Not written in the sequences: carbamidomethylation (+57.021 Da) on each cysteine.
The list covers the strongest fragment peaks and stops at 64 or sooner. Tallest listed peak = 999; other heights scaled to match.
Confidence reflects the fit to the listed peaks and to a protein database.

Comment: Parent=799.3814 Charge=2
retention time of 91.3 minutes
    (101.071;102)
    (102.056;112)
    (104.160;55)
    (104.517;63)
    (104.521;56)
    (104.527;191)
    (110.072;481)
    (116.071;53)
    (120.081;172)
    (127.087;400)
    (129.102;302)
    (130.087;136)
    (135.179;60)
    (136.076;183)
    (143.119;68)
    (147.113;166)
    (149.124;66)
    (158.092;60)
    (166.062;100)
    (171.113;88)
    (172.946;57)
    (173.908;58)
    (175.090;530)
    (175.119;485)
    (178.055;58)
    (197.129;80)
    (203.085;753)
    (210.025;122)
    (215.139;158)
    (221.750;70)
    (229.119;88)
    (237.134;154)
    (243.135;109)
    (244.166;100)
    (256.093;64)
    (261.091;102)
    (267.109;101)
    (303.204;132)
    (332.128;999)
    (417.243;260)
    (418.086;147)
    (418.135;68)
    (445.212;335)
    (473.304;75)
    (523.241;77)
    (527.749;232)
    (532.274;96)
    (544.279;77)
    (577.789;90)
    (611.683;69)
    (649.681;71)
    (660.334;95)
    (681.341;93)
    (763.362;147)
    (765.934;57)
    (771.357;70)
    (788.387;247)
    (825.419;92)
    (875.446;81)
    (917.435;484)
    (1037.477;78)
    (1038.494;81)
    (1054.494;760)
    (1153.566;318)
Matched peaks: 175.119: y1 +R | 417.243: y3 +LE | 532.274: y4 +D | 660.334: y5 +Q | 788.387: y6 +Q | 917.435: y7 +E | 1054.494: y8 +H | 527.749: y8++ | 1153.566: y9 +V | 203.085: b2 +AM | 332.128: b3 +E | 445.212: b4 +I | 544.279: b5 +V | 681.341: b6 +H | 158.092: y1-NH3 | 771.357: y6-NH3 | 1037.477: y8-NH3 | 175.090: a2 | 215.139: internal-EI-CO | 229.119: internal-DL | 237.134: internal-VH | 243.135: internal-EI | 261.091: internal-ME | 267.109: internal-HE | 101.071: imm. Q | 102.056: imm. E | 110.072: imm. H
Peptide call: AMEIVHEQQDLER
Conf.: confident
Mods: none; Calculated mass: 1596.7566 Da; Mass error: -5.2 ppm; Share of listed intensity explained: 65%; Bond coverage: 10 of 12; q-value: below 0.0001; From protein: Carbamoyl phosphate synthase large chain (carB, A0ABR4R870); Location: 725-737; Order taken from the database: A1-M2, L11-E12

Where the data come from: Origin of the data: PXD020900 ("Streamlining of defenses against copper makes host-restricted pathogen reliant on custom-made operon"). In terms of species, the sample is from Bordetella bronchiseptica. Sample details: material: cells; medium: Stainer-Scholte medium. Enzyme: trypsin. These spectra were measured on Q Exactive.